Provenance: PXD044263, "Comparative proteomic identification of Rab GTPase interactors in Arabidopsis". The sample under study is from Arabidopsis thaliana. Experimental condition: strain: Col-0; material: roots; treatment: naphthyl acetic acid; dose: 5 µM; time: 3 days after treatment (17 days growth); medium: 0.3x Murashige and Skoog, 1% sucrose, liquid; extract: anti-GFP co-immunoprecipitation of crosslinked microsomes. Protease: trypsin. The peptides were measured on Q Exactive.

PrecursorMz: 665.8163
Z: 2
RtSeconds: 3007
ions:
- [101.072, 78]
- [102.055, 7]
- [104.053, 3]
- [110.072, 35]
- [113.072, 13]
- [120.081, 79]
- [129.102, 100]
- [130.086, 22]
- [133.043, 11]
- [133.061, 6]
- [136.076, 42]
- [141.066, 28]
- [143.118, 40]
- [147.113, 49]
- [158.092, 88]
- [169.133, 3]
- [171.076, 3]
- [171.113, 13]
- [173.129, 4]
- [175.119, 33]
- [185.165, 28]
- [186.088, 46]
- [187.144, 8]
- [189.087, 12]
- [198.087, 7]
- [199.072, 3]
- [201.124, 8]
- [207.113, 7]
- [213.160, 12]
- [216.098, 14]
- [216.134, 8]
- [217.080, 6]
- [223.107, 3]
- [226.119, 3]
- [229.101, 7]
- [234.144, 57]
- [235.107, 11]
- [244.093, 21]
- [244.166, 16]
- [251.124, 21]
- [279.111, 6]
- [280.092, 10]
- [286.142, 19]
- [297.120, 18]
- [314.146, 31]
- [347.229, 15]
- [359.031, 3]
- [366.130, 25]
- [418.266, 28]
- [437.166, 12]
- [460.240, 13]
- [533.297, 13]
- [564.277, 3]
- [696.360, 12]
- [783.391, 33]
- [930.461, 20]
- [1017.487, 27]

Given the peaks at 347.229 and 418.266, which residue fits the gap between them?
Subtraction gives 71.037, which matches the residue mass of alanine (A) (71.037).

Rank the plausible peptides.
{"NAQSFSYDALSK": "secure, 99%"}

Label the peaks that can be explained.
101.072 [imm. Q] | 120.081 [imm. F] | 129.102 [y1-H2O] | 130.086 [y1-NH3] | 136.076 [imm. Y] | 147.113 [y1] | 158.092 [a2] | 173.129 [internal-LS-CO] | 186.088 [b2] | 198.087 [internal-QS-H2O] | 201.124 [internal-LS] | 207.113 [internal-SF-CO] | 216.098 [internal-QS] | 216.134 [y2-H2O] | 234.144 [y2] | 235.107 [internal-SF] | 297.120 [b3-NH3] | 314.146 [b3] | 347.229 [y3] | 366.130 [internal-SYD] | 418.266 [y4] | 437.166 [internal-SYDA] | 533.297 [y5] | 564.277 [y10-H2O(2+)] | 696.360 [y6] | 783.391 [y7] | 930.461 [y8] | 1017.487 [y9]

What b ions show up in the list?
b2 and b3.